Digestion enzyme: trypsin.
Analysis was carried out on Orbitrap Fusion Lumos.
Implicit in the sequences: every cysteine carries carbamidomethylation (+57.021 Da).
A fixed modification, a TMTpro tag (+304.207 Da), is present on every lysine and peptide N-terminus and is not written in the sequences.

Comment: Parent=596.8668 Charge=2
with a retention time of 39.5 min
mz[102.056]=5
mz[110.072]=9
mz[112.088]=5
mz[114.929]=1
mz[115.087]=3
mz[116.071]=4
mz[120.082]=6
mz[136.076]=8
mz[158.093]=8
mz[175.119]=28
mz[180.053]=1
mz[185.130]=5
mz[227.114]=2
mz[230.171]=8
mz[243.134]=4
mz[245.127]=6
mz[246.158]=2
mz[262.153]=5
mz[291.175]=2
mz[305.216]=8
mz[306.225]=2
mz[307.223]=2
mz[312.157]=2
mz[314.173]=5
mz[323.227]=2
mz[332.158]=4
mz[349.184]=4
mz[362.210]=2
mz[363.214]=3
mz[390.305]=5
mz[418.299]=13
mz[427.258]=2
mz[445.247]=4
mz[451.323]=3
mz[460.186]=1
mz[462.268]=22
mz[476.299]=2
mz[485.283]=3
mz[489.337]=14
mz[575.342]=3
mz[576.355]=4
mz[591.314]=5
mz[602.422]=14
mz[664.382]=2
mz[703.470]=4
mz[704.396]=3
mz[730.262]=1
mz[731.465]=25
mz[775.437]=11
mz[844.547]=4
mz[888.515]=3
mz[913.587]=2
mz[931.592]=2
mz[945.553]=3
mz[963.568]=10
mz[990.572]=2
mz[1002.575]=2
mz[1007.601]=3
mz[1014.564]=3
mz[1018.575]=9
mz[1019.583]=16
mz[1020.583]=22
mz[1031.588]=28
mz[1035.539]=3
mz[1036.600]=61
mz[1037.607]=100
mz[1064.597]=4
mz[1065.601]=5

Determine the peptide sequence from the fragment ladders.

The precursor appears at m/z 596.8668 with charge 2+; its neutral mass is 1191.719 Da.

The y series goes from the C-terminus, and its starting value is water plus a proton (19.018):
y1 175.119: +156.101 = R
y2 262.153: +87.034 = S
y3 349.184: +87.031 = S
y4 462.268: +113.084 = L/I
y5 591.314: +129.046 = E
y6 704.396: +113.082 = L/I
y7 775.437: +71.041 = A
From the final y ion to the whole peptide (MH+): 417.29 = L/I with the terminal +304.21

b ions read from the N-terminal end; the starting point is a proton (1.007):
b1 418.299: +417.292 = L/I with the terminal +304.21
b2 489.337: +71.038 = A
b3 602.422: +113.085 = L/I
b4 731.465: +129.043 = E
b5 844.547: +113.082 = L/I
From the final b ion to the whole peptide (MH+ minus water): 330.17 = an open gap

The matching sequence is LALELSSR, which has a calculated mass of 1191.715 Da. The ladders do not distinguish L from I.

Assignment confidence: 85%
Close rivals: LAIELSSR (prob. 15%)
Fragment ions (first sequence):
175.119,y1 +R
262.153,y2 +S
349.184,y3 +S
462.268,y4 +L
591.314,y5 +E
704.396,y6 +L
775.437,y7 +A
418.299,b1 +L
489.337,b2 +A
602.422,b3 +L
731.465,b4 +E
844.547,b5 +L
158.093,y1-NH3
245.127,y2-NH3
332.158,y3-NH3
390.305,a1
703.470,a4
314.173,int. ALE
427.258,int. ALEL
102.056,immonium E
112.088,immonium R-NH3
305.216,tag ion